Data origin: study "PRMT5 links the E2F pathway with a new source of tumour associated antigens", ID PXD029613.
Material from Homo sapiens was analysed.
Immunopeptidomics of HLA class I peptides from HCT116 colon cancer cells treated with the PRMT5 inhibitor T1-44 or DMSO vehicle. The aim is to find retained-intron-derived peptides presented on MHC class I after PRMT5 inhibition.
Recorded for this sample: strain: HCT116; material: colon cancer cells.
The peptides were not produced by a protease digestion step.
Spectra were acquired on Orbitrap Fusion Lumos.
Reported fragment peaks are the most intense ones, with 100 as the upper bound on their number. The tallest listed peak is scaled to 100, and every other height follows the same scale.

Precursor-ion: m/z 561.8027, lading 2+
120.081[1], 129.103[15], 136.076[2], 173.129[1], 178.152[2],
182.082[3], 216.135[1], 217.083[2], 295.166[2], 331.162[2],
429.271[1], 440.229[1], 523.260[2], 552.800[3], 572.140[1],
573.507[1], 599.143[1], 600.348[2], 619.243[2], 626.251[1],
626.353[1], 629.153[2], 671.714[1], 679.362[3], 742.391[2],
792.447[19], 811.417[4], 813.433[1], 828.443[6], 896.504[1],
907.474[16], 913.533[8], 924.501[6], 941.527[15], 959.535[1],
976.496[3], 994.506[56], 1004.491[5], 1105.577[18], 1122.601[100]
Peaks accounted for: 182.082 = y(1); 295.166 = y(2); 523.260 = y(4); 679.362 = y(5); 792.447 = y(6); 907.474 = y(7); 994.506 = y(8); 216.135 = b(2); 331.162 = b(3); 600.348 = b(5); 828.443 = b(7); 941.527 = b(8); 976.496 = y(8)-H2O; 811.417 = b(7)-NH3; 924.501 = b(8)-NH3; 913.533 = a(8); 552.800 = precursor-H2O(2+); 1122.601 = precursor; 136.076 = imm(Y)
Peptide call: KSDLRPMLY - very strong, 99%
Mods: none; Chemical formula: C50H83N13O14S; Precursor mass error: +0.5 ppm; Backbone bonds with an ion: 7 of 8; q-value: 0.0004; Measured neutral mass: 1121.591 Da